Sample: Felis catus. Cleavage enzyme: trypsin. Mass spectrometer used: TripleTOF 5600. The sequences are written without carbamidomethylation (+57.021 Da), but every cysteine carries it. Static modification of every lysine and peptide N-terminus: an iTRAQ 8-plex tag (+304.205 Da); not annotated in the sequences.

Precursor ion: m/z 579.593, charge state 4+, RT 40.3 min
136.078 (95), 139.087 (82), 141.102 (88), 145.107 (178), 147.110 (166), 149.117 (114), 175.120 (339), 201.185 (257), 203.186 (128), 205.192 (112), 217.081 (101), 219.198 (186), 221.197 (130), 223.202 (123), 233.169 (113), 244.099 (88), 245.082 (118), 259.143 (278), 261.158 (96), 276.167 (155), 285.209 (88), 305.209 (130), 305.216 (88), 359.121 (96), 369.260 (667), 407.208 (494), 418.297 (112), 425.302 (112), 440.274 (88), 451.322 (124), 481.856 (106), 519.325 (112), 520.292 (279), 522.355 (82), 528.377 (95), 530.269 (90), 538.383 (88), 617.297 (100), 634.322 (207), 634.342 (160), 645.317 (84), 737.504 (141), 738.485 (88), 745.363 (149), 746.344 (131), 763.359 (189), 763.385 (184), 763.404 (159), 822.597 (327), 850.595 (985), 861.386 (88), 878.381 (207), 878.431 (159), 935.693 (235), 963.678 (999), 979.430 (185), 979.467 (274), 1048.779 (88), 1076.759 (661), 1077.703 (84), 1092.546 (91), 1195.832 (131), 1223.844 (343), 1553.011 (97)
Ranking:
* KLILFLTDENIMTR, probability 0.99
PTMs: only the fixed ones; Calculated monoisotopic mass: 2314.3544 Da; Explained intensity: 61%; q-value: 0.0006; Protein: SAM domain-containing protein (SAMD9L, A0ABI7WMZ1); Organism: Felis catus; Precursor neutral mass: 2314.343 Da; Stretches of unproven order: T7-D8
Annotation: 175.120 (y1) | 217.081 (int(TD)) | 259.143 (y2-17) | 276.167 (y2) | 305.216 (whole tag) | 359.121 (int(DEN)) | 369.260 (b1(2+)) | 407.208 (y3) | 520.292 (y4) | 617.297 (y5-17) | 634.342 (y5) | 737.504 (b1) | 745.363 (y6-18) | 746.344 (y6-17) | 763.385 (y6) | 822.597 (a2) | 850.595 (b2) | 861.386 (y7-17) | 935.693 (a3) | 963.678 (b3) | 979.467 (y8) | 1048.779 (a4) | 1076.759 (b4) | 1092.546 (y9) | 1223.844 (b5) | 1553.011 (b8)